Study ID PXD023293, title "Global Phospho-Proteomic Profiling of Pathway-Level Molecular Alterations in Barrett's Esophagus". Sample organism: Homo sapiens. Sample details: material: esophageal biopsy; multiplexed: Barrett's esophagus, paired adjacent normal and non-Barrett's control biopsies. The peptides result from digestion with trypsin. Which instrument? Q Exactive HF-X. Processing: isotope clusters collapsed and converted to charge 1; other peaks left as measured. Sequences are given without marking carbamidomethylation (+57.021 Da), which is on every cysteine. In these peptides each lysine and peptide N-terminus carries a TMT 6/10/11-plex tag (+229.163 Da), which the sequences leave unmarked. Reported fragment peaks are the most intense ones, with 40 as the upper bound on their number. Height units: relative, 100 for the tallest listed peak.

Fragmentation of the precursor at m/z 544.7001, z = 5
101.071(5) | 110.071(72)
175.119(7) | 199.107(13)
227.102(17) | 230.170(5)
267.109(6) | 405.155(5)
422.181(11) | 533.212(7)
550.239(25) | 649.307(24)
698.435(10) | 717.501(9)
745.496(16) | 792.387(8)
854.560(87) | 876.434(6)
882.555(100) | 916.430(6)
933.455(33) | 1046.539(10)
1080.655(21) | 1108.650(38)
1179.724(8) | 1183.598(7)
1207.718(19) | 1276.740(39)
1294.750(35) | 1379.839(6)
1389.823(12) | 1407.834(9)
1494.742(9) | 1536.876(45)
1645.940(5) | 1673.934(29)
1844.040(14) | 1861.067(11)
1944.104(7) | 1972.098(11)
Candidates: {"AKSHPEVSIEHLGQVVQCSR": "99%"}
Mods: only the fixed ones; Molecular formula: C111[13C]8H197N33[15N]2O35S; Calculated monoisotopic mass: 2718.4641 Da; Share of listed intensity explained: 96%; Cleavages seen: 15 of 19; Protein's organism: Homo sapiens; Neutral mass: 2718.464 Da; Order taken from the database: A1-S3, P5-E6, C18-S19
Peak annotations: 175.119 = y1+; 422.181 = y3+; 550.239 = y4+; 649.307 = y5+; 876.434 = y7+; 933.455 = y8+; 1046.539 = y9+; 1183.598 = y10+; 745.496 = b3+; 882.555 = b4+; 1108.650 = b6+; 1207.718 = b7+; 1294.750 = b8+; 1407.834 = b9+; 1536.876 = b10+; 1673.934 = b11+; 1844.040 = b13+; 1972.098 = b14+; 405.155 = y3-NH3+; 533.212 = y4-NH3+; 267.109 = y4-NH3++; 916.430 = y8-NH3+; 1494.742 = y13-H2O+; 1276.740 = b8-H2O+; 1389.823 = b9-H2O+; 717.501 = a3+; 854.560 = a4+; 1080.655 = a6+; 1179.724 = a7+; 1379.839 = a9+; 1645.940 = a11+; 1944.104 = a14+; 199.107 = internal PE-CO; 227.102 = internal PE; 101.071 = imm Q; 110.071 = imm H; 230.170 = cleaved tag